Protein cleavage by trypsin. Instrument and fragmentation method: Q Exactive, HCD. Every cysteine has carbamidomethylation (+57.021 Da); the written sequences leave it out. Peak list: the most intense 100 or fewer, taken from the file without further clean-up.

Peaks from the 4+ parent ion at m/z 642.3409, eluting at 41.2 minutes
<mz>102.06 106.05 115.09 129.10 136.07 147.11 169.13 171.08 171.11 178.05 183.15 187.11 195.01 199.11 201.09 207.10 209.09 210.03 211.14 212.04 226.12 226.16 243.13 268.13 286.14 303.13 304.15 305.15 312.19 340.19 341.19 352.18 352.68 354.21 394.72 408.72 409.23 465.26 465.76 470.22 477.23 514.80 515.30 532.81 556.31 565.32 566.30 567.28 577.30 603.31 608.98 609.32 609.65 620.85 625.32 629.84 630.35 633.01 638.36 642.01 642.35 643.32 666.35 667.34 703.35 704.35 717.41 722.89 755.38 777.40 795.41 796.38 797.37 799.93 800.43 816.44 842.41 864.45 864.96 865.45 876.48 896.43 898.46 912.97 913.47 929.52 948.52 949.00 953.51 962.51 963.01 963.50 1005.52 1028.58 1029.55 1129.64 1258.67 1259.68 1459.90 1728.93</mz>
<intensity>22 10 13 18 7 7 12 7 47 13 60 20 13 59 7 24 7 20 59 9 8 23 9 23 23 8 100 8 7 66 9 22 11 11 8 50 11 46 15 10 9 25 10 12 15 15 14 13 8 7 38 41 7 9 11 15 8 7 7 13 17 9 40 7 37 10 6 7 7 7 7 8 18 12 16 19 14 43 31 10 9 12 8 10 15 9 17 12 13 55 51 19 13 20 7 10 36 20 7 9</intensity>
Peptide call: KPQPDHILVTEPKDEPVPLEPTS
Match probability: 99%
Competing matches: none found
Modifications: none
Bonds covered: 16 of 22
Precursor neutral mass: 2565.334 Da
Termini: one end was not made by the enzyme
Order not fixed by the main ion series: K1-P2, P4-D5, P12-D14, P18-E20
Interpreted peaks:
304.15 y3+
340.19 PLE internal
183.15 PL-CO internal
211.14 PL internal
199.11 PT internal
962.51 b17++
963.01 b17++ isotope
408.72 b7++
171.11 PT-CO internal
465.26 b8++
864.45 b15++
609.32 b16+++ isotope
666.35 PKDEPV internal
608.98 b16+++
703.35 b6+
1258.67 b11+
864.96 b15++ isotope
514.80 b9++
207.10 y2+
286.14 y3-H2O+
226.16 b2+
352.18 b6++
102.06 imm E
1028.58 b9+
1259.68 b11+ isotope
816.44 b7+
556.31 b10-H2O++
465.76 b8++ isotope
629.84 b11++
913.47 b16++ isotope
565.32 b10++
566.30 b5+
953.51 b17-H2O++
799.93 b14++
409.23 b7++ isotope
354.21 b3+
352.68 b6++ isotope
625.32 y6-H2O+
470.22 EPKD internal
1129.64 b10+
515.30 b9++ isotope
912.97 b16++
865.45 b15++ 2nd isotope
106.05 y1+
929.52 b8+
243.13 LE internal
226.12 PQ internal
305.15 y3+ isotope
667.34 PKDEPV internal isotope